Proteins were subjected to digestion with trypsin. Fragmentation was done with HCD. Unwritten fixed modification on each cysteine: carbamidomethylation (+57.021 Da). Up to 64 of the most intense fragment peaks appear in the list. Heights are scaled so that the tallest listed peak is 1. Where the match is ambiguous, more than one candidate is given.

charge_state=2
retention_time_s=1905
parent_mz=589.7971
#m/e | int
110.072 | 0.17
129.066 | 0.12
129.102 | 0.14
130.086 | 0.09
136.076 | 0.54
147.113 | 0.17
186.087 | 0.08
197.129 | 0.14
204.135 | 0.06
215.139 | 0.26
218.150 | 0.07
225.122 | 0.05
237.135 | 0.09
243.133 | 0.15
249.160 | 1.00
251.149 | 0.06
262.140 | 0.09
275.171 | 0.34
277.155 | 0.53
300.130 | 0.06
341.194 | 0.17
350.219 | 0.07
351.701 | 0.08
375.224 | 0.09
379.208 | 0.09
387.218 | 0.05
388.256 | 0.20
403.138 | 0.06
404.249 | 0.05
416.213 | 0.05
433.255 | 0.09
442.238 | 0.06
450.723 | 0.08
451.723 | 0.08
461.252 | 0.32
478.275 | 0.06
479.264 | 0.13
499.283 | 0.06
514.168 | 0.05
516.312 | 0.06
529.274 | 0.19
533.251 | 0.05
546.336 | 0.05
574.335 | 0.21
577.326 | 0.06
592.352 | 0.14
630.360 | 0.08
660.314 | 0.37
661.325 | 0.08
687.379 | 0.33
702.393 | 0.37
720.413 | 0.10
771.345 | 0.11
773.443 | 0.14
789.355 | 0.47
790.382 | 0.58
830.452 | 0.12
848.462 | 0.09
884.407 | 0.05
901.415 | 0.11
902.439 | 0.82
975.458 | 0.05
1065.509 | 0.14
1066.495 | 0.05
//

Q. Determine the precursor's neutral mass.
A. 1177.580 Da; that is (m/z − 1.00728) times 2.

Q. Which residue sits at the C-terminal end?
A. Lysine (K)

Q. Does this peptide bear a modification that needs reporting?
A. Yes (deamidation on Q4).

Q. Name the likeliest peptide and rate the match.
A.
1) LYLQ[Deamidated]MSTHGK - near certain

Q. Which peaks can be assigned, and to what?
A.
- 110.072: Imm-H
- 129.102: y1-H2O
- 130.086: y1-NH3
- 136.076: Imm-Y
- 147.113: y1
- 204.135: y2
- 215.139: LQ[Deamidated]-CO internal
- 243.133: LQ[Deamidated] internal
- 249.160: a2
- 277.155: b2
- 341.194: y3
- 442.238: y4
- 451.723: y8++
- 529.274: y5
- 533.251: y9++
- 660.314: y6
- 771.345: y7-H2O
- 789.355: y7
- 902.439: y8
- 975.458: b8
- 1065.509: y9